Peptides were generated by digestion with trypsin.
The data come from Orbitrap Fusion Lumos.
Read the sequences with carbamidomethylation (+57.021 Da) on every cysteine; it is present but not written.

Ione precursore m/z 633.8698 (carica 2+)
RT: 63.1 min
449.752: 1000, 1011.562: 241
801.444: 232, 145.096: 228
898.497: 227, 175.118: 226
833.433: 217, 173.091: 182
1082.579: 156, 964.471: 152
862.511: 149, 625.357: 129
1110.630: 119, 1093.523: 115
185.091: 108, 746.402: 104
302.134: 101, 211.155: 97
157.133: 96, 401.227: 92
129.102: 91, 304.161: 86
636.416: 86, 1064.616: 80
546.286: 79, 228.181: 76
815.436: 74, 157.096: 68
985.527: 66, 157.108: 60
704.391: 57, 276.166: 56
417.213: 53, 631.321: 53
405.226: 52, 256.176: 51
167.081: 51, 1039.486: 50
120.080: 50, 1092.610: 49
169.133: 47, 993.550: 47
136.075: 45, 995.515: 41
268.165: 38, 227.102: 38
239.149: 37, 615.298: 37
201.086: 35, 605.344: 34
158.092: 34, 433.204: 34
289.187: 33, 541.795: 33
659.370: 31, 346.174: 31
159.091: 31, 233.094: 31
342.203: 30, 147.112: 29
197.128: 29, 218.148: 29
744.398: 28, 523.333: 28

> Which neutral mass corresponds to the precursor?
1265.725 Da, calculated as (m/z − 1.00728) × 2.

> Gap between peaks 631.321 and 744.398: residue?
With a residue mass of 113.084, leucine or isoleucine (L/I) matches the gap of 113.077.

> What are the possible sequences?
1) RVPVALPEMVR (prob. 99%)

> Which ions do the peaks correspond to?
1011.562 -> y9, 175.118 -> y1, 862.511 -> b8, 625.357 -> precursor-NH3 2+, 1110.630 -> y10, 636.416 -> b6, 1064.616 -> a10, 228.181 -> a2, 815.436 -> y7, 157.108 -> y1-H2O, 631.321 -> y5, 405.226 -> y3, 256.176 -> b2, 1092.610 -> b10, 993.550 -> b9, 268.165 -> int PVA, 239.149 -> b2-NH3, 158.092 -> y1-NH3, 744.398 -> y6, 523.333 -> b5
Probable second peptide in the scan: AIPSPPTEVSIR, charge 2, m/z 633.85; its peaks: 704.391 -> y6, 801.444 -> y7, 898.497 -> y8, 985.527 -> y9, 1082.579 -> y10